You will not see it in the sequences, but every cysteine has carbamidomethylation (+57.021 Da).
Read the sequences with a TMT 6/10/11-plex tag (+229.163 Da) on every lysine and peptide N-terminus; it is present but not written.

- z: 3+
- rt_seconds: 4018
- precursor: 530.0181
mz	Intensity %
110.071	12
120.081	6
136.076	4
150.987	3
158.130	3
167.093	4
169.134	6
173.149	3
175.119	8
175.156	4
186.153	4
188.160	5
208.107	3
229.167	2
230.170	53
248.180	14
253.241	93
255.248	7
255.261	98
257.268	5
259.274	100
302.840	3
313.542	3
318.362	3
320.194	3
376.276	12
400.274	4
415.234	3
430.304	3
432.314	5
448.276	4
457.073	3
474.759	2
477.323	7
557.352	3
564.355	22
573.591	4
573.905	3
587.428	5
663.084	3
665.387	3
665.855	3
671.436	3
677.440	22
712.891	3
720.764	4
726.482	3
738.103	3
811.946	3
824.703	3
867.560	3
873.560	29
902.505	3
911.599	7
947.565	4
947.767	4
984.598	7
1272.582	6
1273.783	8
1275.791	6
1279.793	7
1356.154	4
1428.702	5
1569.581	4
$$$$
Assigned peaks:
- y1, 376.276
- y2, 477.323
- y3, 564.355
- y4, 677.440
- y6, 873.560
- b1, 587.428
- b4, 911.599
- y7-NH3, 984.598
- whole tag, 230.170
Peptide call: KQPVISTK
Match confidence: 99%
Chemical formula: C64[13C]12H133N14[15N]3O18 | Protein match: Uncharacterized protein (MGAL_10B075298, A0A8B6GT87) | Position in protein: 226-233 | Organism: Mytilus galloprovincialis | Measured neutral mass: 1587.032 Da | Order not fixed by the main ion series: P3-V4

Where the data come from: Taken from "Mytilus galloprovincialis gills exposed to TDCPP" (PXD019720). The sample analysed here came from Mytilus galloprovincialis. Protein digestion was performed with trypsin. Mass spectrometer used: LTQ Orbitrap Elite.